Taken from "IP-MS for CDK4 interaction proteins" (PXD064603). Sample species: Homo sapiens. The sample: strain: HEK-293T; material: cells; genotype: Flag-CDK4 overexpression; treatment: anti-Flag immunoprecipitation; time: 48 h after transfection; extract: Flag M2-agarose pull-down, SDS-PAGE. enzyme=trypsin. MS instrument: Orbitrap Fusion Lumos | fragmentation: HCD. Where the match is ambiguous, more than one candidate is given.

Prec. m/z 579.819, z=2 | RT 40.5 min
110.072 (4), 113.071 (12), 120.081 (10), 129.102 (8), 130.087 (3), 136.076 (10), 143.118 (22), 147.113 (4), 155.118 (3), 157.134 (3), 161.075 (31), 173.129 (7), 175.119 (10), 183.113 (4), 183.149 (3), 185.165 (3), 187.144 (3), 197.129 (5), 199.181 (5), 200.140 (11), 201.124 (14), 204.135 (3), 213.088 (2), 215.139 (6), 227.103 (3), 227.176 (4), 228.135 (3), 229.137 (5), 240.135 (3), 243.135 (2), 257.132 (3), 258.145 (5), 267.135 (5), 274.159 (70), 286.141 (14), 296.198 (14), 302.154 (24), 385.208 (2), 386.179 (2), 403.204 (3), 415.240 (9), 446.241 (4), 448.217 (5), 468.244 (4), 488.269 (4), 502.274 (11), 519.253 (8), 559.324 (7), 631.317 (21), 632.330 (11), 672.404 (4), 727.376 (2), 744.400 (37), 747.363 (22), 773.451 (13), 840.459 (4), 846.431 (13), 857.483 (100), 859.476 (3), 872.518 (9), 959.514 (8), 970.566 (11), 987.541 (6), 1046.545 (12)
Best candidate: [+57.0215]-MILLEVNNR
Estimated probability: 60%
Close rivals: M[+57.0215]ILLEVNNR (prob. 30%)
The doubt is over which residue is modified.
Protein: Actin-related protein 2/3 complex subunit 2 (ARPC2, O15144) | Location: 1-9 | Protein's organism: Homo sapiens
Fragment annotation (best match): 857.48 -> y7, 274.16 -> a2, 744.40 -> y6, 161.08 -> a1, 302.15 -> b2, 631.32 -> y5, 502.27 -> y4, 970.57 -> y8, 175.12 -> y1, 415.24 -> b3, 215.14 -> internal LE-CO, 199.18 -> internal IL-CO, 840.46 -> y7-NH3, 227.18 -> internal IL, 403.20 -> y3, 386.18 -> y3-NH3, 243.14 -> internal LE, 727.38 -> y6-NH3